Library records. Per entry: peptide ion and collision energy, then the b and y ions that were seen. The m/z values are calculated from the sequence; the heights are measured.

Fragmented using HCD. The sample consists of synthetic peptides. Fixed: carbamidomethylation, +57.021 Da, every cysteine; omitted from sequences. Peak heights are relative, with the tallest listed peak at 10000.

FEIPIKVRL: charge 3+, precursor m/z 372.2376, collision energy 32
258.187: 200 [y4++]; 277.118: 2100 [b2+]; 288.203: 600 [y2+]; 314.729: 400 [y5++]; 363.255: 10000 [y6++]; 387.271: 2900 [y3+]; 390.202: 500 [b3+]; 419.797: 400 [y7++];
484.319: 200 [y8++]; 487.255: 100 [b4+]; 515.366: 9702 [y4+]; 628.450: 4399 [y5+]; 725.503: 9302 [y6+]

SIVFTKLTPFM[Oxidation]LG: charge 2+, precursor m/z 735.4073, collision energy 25
189.123: 2500 [y2+]; 201.123: 7300 [b2+]; 300.192: 4299 [b3+]; 336.159: 2100 [y3+]; 447.260: 1000 [b4+]; 483.227: 400 [y4+]; 548.308: 700 [b5+]; 567.832: 900 [b10++];
580.280: 10000 [y5+]; 585.815: 400 [y10++]; 635.349: 800 [y11++]; 641.349: 3000 [b11++]; 681.328: 1899 [y6+]; 789.487: 2000 [b7+]; 794.412: 500 [y7+]; 890.535: 8101 [b8+];
922.507: 1000 [y8+]; 1023.554: 2700 [y9+]; 1134.656: 1600 [b10+]; 1170.623: 4900 [y10+]; 1269.691: 3301 [y11+]; 1281.691: 1899 [b11+]

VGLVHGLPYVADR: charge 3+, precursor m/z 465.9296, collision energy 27
157.097: 600 [b2+]; 175.119: 2100 [y1+]; 230.629: 600 [y4++]; 253.658: 100 [b5++]; 270.181: 300 [b3+]; 282.169: 300 [b6++]; 290.146: 700 [y2+]; 338.711: 400 [b7++];
360.687: 7002 [y6++]; 361.183: 10000 [y3+]; 387.237: 1600 [b8++]; 460.251: 8701 [y4+]; 468.769: 400 [b9++]; 506.309: 500 [b5+]; 514.270: 3501 [y9++]; 518.303: 100 [b10++];
563.330: 1700 [b6+]; 563.804: 1100 [y10++]; 620.346: 900 [y11++]; 623.315: 4199 [y5+]; 648.857: 8701 [y12++]; 676.414: 6201 [b7+]; 720.367: 5601 [y6+]; 773.467: 300 [b8+];
833.452: 500 [y7+]; 890.473: 1801 [y8+]; 936.530: 2800 [b9+]; 1027.532: 400 [y9+]

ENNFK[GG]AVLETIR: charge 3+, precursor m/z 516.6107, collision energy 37
175.119: 1801 [y1+]; 244.093: 800 [b2+]; 288.203: 700 [y2+]; 316.192: 100 [y5++]; 358.136: 600 [b3+]; 389.251: 3401 [y3+]; 505.204: 400 [b4+]; 518.293: 6201 [y4+];
522.314: 200 [y8++]; 631.377: 10000 [y5+]; 730.446: 2800 [y6+]; 747.342: 100 [b5+]; 801.483: 3101 [y7+]; 818.379: 300 [b6+]; 917.448: 100 [b7+]; 1043.621: 300 [y8+]